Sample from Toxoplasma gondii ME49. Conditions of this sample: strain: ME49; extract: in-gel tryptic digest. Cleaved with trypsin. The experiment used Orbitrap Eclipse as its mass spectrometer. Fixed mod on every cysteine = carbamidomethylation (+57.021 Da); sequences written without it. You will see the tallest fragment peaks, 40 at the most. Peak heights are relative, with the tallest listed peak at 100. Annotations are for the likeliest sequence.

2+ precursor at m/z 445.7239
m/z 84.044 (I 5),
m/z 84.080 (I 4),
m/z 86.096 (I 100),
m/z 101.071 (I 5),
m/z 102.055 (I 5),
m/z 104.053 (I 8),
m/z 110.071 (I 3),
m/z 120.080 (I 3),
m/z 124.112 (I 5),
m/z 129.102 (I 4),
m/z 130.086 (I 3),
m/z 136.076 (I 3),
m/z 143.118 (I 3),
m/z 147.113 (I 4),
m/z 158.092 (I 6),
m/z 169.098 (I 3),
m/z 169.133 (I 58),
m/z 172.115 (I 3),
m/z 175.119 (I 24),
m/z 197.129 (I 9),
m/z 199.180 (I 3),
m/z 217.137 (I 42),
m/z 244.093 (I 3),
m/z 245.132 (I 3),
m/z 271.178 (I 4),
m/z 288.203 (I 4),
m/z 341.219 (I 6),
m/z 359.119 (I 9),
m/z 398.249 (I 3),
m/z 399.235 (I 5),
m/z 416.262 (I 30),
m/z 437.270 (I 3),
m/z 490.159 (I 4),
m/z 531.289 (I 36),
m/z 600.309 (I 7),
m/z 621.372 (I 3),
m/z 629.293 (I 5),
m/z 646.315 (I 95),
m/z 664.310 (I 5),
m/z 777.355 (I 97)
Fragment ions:
* 175.119 = y1+
* 288.203 = y2+
* 416.262 = y3+
* 531.289 = y4+
* 646.315 = y5+
* 777.355 = y6+
* 245.132 = b2+
* 158.092 = y1-NH3+
* 271.178 = y2-NH3+
* 398.249 = y3-H2O+
* 399.235 = y3-NH3+
* 629.293 = y5-NH3+
* 217.137 = a2+
* 244.093 = internal DQ
* 359.119 = internal DDQ
* 490.159 = internal MDDQ
* 84.044 = Imm-Q-NH3
* 86.096 = Imm-L/I
* 101.071 = Imm-Q
* 104.053 = Imm-M
Sequence: IMDDQIR
Confidence: high, 99%
Precursor error: +0.6 ppm; Share of listed intensity explained: 78%; Bond coverage: 6 of 6; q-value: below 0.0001; Neutral mass: 889.433 Da; Residues the ladder does not order: none